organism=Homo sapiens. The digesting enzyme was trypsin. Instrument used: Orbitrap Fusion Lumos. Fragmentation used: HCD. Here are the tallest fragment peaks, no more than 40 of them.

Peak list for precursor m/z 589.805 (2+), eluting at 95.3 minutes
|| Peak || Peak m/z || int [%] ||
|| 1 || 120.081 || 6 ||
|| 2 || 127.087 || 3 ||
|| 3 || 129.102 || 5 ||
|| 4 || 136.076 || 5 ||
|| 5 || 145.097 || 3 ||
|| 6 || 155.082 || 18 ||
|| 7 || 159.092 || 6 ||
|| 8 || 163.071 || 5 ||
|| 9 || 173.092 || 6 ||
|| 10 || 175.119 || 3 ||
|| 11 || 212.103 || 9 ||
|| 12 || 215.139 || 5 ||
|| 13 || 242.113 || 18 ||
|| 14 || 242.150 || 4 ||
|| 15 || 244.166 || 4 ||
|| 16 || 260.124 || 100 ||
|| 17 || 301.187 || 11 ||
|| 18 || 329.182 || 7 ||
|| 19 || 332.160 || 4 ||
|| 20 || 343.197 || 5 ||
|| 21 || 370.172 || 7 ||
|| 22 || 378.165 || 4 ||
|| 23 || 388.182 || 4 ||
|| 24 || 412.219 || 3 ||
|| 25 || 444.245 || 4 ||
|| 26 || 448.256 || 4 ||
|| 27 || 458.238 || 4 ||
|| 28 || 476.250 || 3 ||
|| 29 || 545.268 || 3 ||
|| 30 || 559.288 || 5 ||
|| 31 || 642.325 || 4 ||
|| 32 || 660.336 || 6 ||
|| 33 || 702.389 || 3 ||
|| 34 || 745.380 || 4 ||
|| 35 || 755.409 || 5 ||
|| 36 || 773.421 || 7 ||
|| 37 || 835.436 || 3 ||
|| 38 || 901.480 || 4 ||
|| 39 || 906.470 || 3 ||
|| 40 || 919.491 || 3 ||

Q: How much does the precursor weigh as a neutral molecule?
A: 1177.595 Da, the result of (m/z minus 1.00728) times 2.

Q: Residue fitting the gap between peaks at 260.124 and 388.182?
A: The peaks are 128.058 apart, matching glutamine (Q) with residue mass 128.059.

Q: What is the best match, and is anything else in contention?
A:
1) ATGVFTTLQPGS - 99%

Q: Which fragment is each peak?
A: y3 at 260.124, b2-18 at 155.082, y3-18 at 242.113, a4 at 301.187, b3-18 at 212.103, b4 at 329.182, b8-18 at 773.421, y4-18 at 370.172, b2 at 173.092, immonium F at 120.081, b7-18 at 660.336, internal-TLQ at 343.197, y2 at 163.071, internal-TL at 215.139, b6-18 at 559.288, b5-18 at 458.238, b9-18 at 901.480, internal-TTLQ at 444.245, internal-LQ at 242.150, y4 at 388.182, a5 at 448.256, b5 at 476.250, b9 at 919.491, a2 at 145.097